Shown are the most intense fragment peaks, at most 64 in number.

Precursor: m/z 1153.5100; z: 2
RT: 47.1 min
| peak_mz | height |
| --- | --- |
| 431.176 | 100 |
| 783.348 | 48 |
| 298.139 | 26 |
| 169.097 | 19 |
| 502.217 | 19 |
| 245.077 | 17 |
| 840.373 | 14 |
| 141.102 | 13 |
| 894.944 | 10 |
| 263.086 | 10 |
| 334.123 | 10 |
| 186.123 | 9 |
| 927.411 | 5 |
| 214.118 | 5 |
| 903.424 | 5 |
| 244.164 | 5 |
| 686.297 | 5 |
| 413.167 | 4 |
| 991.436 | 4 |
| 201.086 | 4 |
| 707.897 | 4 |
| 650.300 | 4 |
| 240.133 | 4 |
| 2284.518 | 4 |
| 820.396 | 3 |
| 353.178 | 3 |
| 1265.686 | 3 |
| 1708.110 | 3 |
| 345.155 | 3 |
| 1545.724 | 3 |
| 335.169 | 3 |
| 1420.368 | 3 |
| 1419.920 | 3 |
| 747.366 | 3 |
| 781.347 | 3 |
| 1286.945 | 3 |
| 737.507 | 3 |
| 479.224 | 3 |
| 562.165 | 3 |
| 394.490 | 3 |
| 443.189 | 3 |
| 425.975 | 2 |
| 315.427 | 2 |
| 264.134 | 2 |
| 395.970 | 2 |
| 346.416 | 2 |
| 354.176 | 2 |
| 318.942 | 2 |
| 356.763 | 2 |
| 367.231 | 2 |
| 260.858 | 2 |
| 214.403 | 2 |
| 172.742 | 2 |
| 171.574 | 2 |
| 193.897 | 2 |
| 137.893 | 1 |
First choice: NVMSAFGLTDDQ(deam)VSGPPSAPAED
Confidence: 0.60
Lower-ranked matches: NVMSAFGLTDDQVSGPPSAPAED picked at isotope +1 (confidence 0.40)
Taxon: Homo sapiens
Neutral mass: 2305.005 Da
Peaks accounted for (top candidate):
- internal AP-CO, 141.10
- internal AP, 169.10
- a2, 186.12
- internal AE, 201.09
- b2, 214.12
- internal APA, 240.13
- y2-H2O, 245.08
- y2, 263.09
- internal PAE, 298.14
- y3, 334.12
- b3, 345.16
- internal PPSA, 353.18
- y4-H2O, 413.17
- y4, 431.18
- y5, 502.22
- b6, 650.30
- y7, 686.30
- y8, 783.35
- b8, 820.40
- y9, 840.37
- b9-H2O, 903.42
- y10, 927.41

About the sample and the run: The sample is from Homo sapiens. The spectra were recorded with HCD fragmentation.